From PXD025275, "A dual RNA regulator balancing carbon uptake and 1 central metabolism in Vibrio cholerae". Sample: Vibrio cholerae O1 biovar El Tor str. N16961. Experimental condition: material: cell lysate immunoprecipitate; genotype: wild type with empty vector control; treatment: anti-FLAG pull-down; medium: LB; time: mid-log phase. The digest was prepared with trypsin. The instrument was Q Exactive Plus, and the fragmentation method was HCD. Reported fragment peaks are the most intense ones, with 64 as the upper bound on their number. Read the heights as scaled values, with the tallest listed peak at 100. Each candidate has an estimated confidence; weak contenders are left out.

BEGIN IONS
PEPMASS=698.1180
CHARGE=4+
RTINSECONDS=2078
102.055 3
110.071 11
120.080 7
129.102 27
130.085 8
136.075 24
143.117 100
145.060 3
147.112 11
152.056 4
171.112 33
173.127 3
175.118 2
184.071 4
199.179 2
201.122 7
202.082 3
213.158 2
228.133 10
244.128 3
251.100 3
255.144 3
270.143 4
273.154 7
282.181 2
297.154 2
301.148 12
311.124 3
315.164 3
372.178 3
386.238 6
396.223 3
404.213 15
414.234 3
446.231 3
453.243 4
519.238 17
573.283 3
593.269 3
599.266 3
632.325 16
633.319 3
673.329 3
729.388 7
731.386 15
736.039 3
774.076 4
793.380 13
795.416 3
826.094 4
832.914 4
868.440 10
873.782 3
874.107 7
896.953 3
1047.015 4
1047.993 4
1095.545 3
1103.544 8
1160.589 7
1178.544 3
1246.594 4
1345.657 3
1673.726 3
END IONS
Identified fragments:
| m/z | ion |
|---|---|
| 147.112 | y1 +K |
| 404.213 | y4 +GAE |
| 519.238 | y5 +N[Deamidated] |
| 632.325 | y6 +I |
| 731.386 | y7 +V |
| 868.440 | y8 +H |
| 573.283 | y10²⁺ +NY |
| 1246.594 | y11 +T |
| 1345.657 | y12 +V |
| 673.329 | y12²⁺ |
| 832.914 | y15²⁺ +GYV |
| 896.953 | y16²⁺ +K |
| 1047.015 | y19²⁺ +NAD |
| 1103.544 | y20²⁺ +I |
| 736.039 | y20³⁺ |
| 873.782 | y25³⁺ |
| 171.112 | b2 +GL |
| 228.133 | b3 +G |
| 315.164 | b4 +S |
| 372.178 | b5 +G |
| 129.102 | y1-H2O |
| 130.085 | y1-NH3 |
| 297.154 | b4-H2O |
| 453.243 | b6-H2O |
| 143.117 | a2 |
| 145.060 | internal-GS |
| 173.127 | internal-VT-CO |
| 184.071 | internal-GSG-H2O |
| 201.122 | internal-VT |
| 202.082 | internal-GSG |
| 213.158 | internal-VI |
| 244.128 | internal-DK |
| 301.148 | internal-DKG |
| 414.234 | internal-VVTN |
| 102.055 | E immonium |
| 110.071 | H immonium |
| 136.075 | Y immonium |
Top hit: GLGSGVIINADKGYVVTNYHVIN[Deamidated]GAEK (0.98)
Modifications: deamidation on N23 | Molecular formula: C124H197N33O40 | Calculated monoisotopic mass: 2788.4396 Da | Precursor error: +1.2 ppm | Bond coverage: 17 of 26 | Precursor neutral mass: 2788.443 Da